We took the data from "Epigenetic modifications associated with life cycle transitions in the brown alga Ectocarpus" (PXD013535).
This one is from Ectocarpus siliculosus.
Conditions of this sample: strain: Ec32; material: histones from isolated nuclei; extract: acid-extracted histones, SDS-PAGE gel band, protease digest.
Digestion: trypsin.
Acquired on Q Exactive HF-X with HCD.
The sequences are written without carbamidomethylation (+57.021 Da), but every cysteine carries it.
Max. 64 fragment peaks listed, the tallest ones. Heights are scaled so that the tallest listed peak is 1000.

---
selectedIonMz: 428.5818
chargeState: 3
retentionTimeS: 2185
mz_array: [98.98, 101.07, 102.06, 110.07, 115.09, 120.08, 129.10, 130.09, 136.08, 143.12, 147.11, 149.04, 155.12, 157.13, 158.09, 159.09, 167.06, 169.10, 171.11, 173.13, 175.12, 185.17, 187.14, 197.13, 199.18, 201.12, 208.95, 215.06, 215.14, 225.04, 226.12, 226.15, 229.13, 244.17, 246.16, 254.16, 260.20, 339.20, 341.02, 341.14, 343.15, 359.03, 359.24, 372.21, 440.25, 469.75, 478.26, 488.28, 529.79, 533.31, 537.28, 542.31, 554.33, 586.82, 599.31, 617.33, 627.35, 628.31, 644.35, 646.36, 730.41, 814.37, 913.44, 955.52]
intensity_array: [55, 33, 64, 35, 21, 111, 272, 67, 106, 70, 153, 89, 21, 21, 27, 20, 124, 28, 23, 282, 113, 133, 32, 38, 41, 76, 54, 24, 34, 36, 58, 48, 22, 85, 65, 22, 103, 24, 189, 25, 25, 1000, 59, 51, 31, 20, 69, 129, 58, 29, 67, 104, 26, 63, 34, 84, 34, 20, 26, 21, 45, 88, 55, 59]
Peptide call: TVKPQLQ[Deamidated]EIAR, 99%
Modifications: deamidation on Q7
Formula: C56H98N16O18
Precursor error: -0.7 ppm
Bonds covered: 8 of 10
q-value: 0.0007
Organism: Ectocarpus siliculosus
Explained peaks: 101.07 -> immonium Q | 102.06 -> immonium E | 158.09 -> y1-NH3 | 173.13 -> a2 | 175.12 -> y1 | 201.12 -> b2 | 229.13 -> y2-NH3 | 246.16 -> y2 | 339.20 -> int. PQL | 359.24 -> y3 | 469.75 -> y8-NH3^2 | 478.26 -> y8^2 | 488.28 -> y4 | 533.31 -> y9-H2O^2 | 542.31 -> y9^2 | 554.33 -> b5 | 599.31 -> y5-H2O | 617.33 -> y5 | 730.41 -> y6 | 955.52 -> y8